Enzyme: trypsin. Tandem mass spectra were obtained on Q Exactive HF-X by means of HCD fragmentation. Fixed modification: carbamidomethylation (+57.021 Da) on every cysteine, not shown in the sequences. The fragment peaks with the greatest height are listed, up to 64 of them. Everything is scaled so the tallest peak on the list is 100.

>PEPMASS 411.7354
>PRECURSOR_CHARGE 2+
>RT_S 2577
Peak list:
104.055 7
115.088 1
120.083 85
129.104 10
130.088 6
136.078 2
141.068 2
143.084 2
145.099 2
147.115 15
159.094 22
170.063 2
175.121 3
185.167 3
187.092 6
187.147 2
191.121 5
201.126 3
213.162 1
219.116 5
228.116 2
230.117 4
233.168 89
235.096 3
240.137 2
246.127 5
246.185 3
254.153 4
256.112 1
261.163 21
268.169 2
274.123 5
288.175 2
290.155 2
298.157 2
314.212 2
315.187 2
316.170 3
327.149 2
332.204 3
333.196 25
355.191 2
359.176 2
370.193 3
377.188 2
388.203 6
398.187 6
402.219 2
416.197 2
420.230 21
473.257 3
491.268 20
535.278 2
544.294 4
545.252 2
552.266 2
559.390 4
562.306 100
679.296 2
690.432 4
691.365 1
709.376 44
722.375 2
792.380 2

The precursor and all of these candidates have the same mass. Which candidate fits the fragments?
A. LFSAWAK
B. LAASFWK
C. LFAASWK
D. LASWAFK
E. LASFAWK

C = LFAASWK. Matched b and y fragment ions: 5 for A, 4 for B, 8 for C, 3 for D and 4 for E.

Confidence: high, 99%
Ion assignments: y5 (562.306) | a2 (233.168) | immonium F (120.083) | y6 (709.376) | y2 (333.196) | immonium W (159.094) | b2 (261.163) | y3 (420.230) | y4 (491.268) | y1 (147.115) | y1-H2O (129.104) | y1-NH3 (130.088) | internal-FA (219.116) | internal-SW (274.123) | internal-FA-CO (191.121) | internal-SW-CO (246.127) | internal-AAS (230.117) | y5-H2O (544.294) | b3 (332.204) | y2-NH3 (316.170) | y4-H2O (473.257) | internal-FAAS (377.188) | y2-H2O (315.187) | internal-AA (143.084) | y3-H2O (402.219) | internal-AASW (416.197) | y6(2+) (355.191) | internal-FAA (290.155) | internal-AA-CO (115.088) | y6-H2O (691.365) | internal-SW-H2O (256.112)